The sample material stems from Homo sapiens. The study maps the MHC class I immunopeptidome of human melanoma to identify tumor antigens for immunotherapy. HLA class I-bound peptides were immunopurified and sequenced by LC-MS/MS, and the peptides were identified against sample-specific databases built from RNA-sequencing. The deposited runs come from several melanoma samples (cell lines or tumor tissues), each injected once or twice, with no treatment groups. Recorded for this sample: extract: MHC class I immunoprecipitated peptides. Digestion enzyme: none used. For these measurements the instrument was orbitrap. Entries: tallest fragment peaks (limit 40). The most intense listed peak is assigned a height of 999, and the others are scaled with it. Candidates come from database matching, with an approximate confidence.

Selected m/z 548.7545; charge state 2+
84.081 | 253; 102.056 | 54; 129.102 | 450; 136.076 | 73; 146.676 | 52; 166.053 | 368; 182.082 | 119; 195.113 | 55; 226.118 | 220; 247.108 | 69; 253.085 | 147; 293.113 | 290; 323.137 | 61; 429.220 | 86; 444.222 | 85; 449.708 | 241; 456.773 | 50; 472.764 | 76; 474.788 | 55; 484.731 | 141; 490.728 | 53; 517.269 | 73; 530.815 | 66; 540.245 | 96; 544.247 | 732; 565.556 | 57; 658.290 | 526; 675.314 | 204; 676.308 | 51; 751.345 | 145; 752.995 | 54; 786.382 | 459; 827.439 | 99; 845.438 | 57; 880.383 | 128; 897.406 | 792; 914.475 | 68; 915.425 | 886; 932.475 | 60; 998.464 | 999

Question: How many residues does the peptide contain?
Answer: Residue count: 9.

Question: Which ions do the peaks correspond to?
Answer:
182.082  y(1)
429.220  b(4)
544.247  b(5)
658.290  b(6)
786.382  b(7)
915.425  b(8)
293.113  y(2)-H2O
897.406  b(8)-H2O
449.708  b(8)-NH3^2+
540.245  precursor-NH3^2+
84.081  imm K-NH3
102.056  imm E
136.076  imm Y

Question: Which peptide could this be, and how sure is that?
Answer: RGNTDNKEY (confidence 0.99)

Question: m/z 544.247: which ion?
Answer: m/z 544.247 is identified as b(5), representing the first 5 residues (RGNTD), charge 1+.

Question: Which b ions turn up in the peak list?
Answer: b4, b5, b6, b7 and b8.

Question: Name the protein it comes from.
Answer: Mortality factor 4-like protein 1 (MORF4L1, Q9UBU8), residues 243 to 251.